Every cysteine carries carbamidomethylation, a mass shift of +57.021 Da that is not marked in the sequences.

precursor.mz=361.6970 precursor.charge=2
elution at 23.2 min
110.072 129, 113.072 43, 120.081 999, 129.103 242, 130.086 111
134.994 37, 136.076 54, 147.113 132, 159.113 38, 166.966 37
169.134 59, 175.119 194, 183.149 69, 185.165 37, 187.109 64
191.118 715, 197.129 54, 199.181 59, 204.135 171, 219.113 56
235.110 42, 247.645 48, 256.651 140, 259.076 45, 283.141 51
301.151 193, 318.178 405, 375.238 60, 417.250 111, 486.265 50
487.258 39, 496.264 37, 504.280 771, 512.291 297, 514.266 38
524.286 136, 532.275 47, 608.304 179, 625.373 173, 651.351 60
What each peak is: 147.113 = y1, 204.135 = y2, 318.178 = y3, 417.250 = y4, 504.280 = y5, 651.351 = y6, 219.113 = b2, 129.103 = y1-H2O, 130.086 = y1-NH3, 187.109 = y2-NH3, 301.151 = y3-NH3, 486.265 = y5-H2O, 487.258 = y5-NH3, 191.118 = a2, 235.110 = int. FS, 120.081 = F immonium
ID: AFSVNGK
Assignment confidence: 99%
Monoisotopic mass: 721.3759 Da
Error: +4.9 ppm
From protein: Zinc finger protein 23 (ZNF23, P17027)
Protein positions: 456-462
Protein's organism: Homo sapiens

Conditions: Species sampled: Homo sapiens. Enzyme: trypsin. These are HCD spectra.